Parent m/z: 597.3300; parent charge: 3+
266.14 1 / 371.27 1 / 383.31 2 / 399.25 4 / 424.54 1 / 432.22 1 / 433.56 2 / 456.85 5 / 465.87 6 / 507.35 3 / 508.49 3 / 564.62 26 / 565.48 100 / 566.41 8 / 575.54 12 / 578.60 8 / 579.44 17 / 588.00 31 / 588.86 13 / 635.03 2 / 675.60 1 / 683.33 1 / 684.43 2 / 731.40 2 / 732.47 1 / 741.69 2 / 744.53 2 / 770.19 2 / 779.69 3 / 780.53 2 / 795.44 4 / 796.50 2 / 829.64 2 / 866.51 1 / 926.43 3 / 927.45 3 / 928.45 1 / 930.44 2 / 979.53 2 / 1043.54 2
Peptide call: SIQSGPLKISSVSEVMK, 75%
Ion assignments: y9 979.53; y15^2+ 795.44; b4-NH3 399.25

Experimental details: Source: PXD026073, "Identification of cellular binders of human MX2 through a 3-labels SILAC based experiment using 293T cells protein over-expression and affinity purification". The sample was obtained from Homo sapiens. SILAC-labelled 293T cells transfected with tagged constructs; streptavidin affinity purification; pooled samples on SDS-PAGE, in-gel trypsin digestion; nanoLC C18 reversed phase, Orbitrap Velos Pro, data-dependent Top20 CID. Sample conditions: strain: 293T; material: cell lysate; extract: streptavidin affinity purification. Enzyme used for proteolysis: trypsin. The instrument used was LTQ Orbitrap Velos. Fragment masses are of low resolution, good to about 0.5 m/z.